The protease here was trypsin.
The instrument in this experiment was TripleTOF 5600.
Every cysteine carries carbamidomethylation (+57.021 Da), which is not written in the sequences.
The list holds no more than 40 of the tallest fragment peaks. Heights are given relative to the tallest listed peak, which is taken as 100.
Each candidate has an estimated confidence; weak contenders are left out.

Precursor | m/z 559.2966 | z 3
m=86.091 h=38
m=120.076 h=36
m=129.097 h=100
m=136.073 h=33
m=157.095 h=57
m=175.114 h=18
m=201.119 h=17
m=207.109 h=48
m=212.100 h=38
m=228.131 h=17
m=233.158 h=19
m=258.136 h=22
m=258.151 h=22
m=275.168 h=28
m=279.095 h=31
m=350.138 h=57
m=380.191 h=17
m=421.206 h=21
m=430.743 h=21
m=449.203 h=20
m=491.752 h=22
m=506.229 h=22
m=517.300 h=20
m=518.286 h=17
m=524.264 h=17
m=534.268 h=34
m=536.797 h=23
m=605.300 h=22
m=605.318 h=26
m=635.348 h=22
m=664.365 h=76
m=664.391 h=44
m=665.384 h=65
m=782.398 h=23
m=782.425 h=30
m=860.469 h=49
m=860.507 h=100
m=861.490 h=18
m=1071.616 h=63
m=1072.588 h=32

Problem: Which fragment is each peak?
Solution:
mz,ion
275.168,y2
517.300,y4
664.365,y5
860.469,y7
430.743,y7^2
157.095,b2
228.131,b3
506.229,b5
605.300,b6
136.073,Y immonium

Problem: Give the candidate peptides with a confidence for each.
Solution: GVAYDVPNPVFLEQK
Confidence in the match: 0.99
Alternatives: none close

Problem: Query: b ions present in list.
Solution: b2, b3, b5 and b6.

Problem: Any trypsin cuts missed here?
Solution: Missed sites: 0.

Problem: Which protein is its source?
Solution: Lanosterol 14-alpha demethylase (CYP51A1, Q16850), residues 148 to 162.